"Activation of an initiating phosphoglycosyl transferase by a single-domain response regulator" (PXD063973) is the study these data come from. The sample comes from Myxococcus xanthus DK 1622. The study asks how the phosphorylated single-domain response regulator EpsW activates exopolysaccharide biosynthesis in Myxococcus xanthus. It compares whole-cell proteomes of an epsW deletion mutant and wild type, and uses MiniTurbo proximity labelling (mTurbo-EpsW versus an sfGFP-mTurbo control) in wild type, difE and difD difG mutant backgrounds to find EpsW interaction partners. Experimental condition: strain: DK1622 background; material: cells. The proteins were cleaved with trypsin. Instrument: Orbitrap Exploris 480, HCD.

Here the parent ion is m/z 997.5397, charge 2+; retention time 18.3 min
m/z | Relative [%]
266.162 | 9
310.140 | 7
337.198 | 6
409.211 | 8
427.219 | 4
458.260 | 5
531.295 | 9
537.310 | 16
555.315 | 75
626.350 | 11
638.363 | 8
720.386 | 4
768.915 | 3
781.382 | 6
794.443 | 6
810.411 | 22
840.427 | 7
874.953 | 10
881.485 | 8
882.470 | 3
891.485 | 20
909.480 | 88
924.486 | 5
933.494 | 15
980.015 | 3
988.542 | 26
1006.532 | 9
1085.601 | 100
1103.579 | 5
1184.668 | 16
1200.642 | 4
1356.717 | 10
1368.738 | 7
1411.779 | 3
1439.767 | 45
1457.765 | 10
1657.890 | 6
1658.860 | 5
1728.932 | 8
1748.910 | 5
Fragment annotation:
- 458.260: y4
- 555.315: y5 +P
- 626.350: y6 +A
- 794.443: y8 +PA
- 988.542: y10 +PP
- 1085.601: y11 +P
- 1184.668: y12 +V
- 1356.717: y14 +GD
- 1457.765: y15 +T
- 1657.890: y17 +SL
- 1728.932: y18 +A
- 933.494: y19^2+ +H
- 266.162: b2 +KH
- 337.198: b3 +A
- 537.310: b5 +SL
- 638.363: b6 +T
- 810.411: b8 +GD
- 909.480: b9 +V
- 1006.532: b10 +P
- 1103.579: b11 +P
- 1200.642: b12 +P
- 1368.738: b14 +PA
- 1439.767: b15 +A
- 720.386: b15^2+
- 768.915: b16^2+ +P
- 1748.910: b18 +PD
- 874.953: b18^2+
- 924.486: b19^2+ +V
- 881.485: a9
- 1411.779: a15
- 310.140: int PPD
- 409.211: int DVPP
- 531.295: int PPPPAA
First choice: KHASLTGDVPPPPAAPPDVK [99%]
Modified residues: none; Chemical formula: C90H144N24O27; Theoretical neutral mass: 1993.0633 Da; Error: +0.8 ppm; Explained intensity: 92%